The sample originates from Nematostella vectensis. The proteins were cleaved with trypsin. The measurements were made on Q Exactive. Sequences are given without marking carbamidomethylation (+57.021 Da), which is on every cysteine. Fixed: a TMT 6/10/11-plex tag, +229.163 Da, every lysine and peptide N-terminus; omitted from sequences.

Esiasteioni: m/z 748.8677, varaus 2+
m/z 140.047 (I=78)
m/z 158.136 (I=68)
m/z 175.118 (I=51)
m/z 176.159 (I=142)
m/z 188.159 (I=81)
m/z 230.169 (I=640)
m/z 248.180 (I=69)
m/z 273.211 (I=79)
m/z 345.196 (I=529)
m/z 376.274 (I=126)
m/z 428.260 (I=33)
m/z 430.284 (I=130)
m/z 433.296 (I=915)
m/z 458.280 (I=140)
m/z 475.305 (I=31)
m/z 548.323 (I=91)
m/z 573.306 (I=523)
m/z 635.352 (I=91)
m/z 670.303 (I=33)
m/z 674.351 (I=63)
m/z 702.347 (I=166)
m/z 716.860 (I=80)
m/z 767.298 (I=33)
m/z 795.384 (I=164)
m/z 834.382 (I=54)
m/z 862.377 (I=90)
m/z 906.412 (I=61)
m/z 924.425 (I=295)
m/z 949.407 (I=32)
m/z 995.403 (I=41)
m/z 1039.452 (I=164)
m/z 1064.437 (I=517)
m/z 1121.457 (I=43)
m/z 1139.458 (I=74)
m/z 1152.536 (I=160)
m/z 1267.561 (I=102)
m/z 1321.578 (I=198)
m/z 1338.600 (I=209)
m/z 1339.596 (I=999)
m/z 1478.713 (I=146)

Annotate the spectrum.
230.169 -> intact tag | 345.196 -> b1 | 376.274 -> y1 | 430.284 -> a2 | 433.296 -> y2 | 458.280 -> b2 | 548.323 -> y3 | 573.306 -> b3 | 635.352 -> y4 | 674.351 -> a4 | 702.347 -> b4 | 795.384 -> y5 | 834.382 -> a5 | 862.377 -> b5 | 906.412 -> y6-H2O | 924.425 -> y6 | 949.407 -> b6 | 1039.452 -> y7 | 1064.437 -> b7 | 1121.457 -> b8 | 1152.536 -> y8

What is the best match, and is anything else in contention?
DIDECSDGK 0.99

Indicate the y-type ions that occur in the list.
y1, y2, y3, y4, y5, y6, y7 and y8.

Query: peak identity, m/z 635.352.
What appears at m/z 635.352 is y4, namely the last 4 residues (SDGK), charge 1+.